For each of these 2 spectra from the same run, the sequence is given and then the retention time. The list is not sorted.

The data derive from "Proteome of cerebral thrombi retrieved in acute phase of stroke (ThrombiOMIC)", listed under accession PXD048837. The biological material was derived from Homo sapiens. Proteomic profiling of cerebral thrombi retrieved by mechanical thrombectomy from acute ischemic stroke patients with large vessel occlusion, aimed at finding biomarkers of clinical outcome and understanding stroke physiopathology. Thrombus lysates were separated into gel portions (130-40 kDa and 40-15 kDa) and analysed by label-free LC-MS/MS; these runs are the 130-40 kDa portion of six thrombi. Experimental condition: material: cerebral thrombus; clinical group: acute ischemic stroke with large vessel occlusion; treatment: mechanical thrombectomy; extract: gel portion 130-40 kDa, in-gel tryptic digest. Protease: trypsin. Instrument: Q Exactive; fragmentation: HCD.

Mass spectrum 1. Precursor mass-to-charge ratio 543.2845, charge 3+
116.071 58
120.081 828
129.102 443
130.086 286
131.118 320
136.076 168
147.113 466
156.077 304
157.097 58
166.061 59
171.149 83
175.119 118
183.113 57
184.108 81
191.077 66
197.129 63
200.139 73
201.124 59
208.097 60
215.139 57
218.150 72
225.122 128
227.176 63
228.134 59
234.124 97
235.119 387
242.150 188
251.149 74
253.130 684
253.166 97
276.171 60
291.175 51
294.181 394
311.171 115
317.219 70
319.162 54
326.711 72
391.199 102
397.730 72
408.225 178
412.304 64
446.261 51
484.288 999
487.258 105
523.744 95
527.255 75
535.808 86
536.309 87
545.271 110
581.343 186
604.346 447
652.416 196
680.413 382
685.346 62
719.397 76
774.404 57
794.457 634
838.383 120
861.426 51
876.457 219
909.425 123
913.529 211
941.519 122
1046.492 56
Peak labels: 253.130 [y2] | 235.119 [y2-18] | 156.077 [y1] | 242.150 [b2] | 225.122 [b2-17] | 909.425 [y9] | 838.383 [y8] | 523.744 [y10^2] | 685.346 [y13-17^2] | 1046.492 [y10] | 319.162 [y5^2]
Best candidate: LQQVLHAGSGPC[Propionamide]LPH [very high]
RT: 13.7 min

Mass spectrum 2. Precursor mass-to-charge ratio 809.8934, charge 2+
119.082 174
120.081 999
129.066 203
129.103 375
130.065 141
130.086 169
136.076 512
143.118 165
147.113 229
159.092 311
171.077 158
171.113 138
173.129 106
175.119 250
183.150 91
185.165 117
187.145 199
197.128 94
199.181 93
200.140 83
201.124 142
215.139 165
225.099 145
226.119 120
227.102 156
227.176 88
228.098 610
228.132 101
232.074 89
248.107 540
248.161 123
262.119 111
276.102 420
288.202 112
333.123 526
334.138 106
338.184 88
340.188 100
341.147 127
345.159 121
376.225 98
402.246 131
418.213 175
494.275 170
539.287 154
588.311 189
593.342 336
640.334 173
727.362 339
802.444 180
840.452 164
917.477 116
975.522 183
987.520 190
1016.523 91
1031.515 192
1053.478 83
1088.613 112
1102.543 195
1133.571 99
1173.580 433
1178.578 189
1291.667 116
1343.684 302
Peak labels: 120.081 [imm(F)] | 248.107 [a2] | 333.123 [b3] | 136.076 [imm(Y)] | 1173.580 [y10] | 276.102 [b2] | 129.103 [y1-18] | 727.362 [y6] | 1343.684 [y12] | 147.113 [y1] | 1102.543 [y9] | 987.520 [y8] | 640.334 [y5] | 130.086 [y1-17] | 143.118 [internal GI-28] | 840.452 [y7] | 539.287 [y4] | 201.124 [internal LS] | 171.113 [internal GI] | 248.161 [y2] | 345.159 [internal C[Propionamide]GI] | 173.129 [internal LS-28] | 376.225 [y3] | 232.074 [internal C[Propionamide]G]
Best candidate: TC[Propionamide]GIADFLSTYQTK [very high]
RT: 25.5 min